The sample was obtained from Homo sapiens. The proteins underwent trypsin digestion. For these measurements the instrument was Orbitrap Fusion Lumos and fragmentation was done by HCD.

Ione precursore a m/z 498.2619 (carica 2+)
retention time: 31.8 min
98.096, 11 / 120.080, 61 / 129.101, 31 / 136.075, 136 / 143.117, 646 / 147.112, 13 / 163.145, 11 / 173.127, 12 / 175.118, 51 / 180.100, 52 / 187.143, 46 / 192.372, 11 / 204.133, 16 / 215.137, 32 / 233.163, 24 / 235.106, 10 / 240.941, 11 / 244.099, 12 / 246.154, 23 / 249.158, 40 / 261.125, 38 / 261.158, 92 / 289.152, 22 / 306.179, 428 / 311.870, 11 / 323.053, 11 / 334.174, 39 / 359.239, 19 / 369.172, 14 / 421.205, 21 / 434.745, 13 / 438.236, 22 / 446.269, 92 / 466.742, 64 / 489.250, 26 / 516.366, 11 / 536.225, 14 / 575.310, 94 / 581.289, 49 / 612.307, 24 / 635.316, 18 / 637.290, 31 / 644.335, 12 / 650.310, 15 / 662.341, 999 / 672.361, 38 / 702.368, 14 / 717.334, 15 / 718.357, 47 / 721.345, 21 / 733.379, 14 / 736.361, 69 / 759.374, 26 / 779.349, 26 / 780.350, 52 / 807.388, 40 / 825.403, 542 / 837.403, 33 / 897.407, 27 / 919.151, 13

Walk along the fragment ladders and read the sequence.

Since the precursor at m/z 498.2619 has charge 2+, its neutral mass is 994.509 Da.

y fragments, read from the C-terminus, starting with one water and one proton (19.018):
y1 175.118: +156.100 = R
y2 246.154: +71.036 = A
y3 359.239: +113.085 = L/I
y4 446.269: +87.030 = S
y5 575.310: +129.041 = E
y6 662.341: +87.031 = S
y7 825.403: +163.062 = Y
Gap between the last y ion and the whole peptide (MH+): 170.11 = L/I with the terminal +57.02

b series, read from the N-terminus, beginning at a proton (1.007):
b2 334.174: +333.167 = perhaps F + W (order unknown)
b3 421.205: +87.031 = S

The peptide comes out as (cam)-LYSESLAR, calculated mass 994.508 Da. Note that the steps do not separate L from I.

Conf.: 0.85
Peak assignments: y6 at 662.341, a1 at 143.117, y7 at 825.403, a2 at 306.179, imm. Y at 136.075, y5 at 575.310, y4 at 446.269, y1 at 175.118, y7-18 at 807.388, b2 at 334.174, p-18^2 at 489.250, y2 at 246.154, b3 at 421.205, y3 at 359.239, y6-18 at 644.335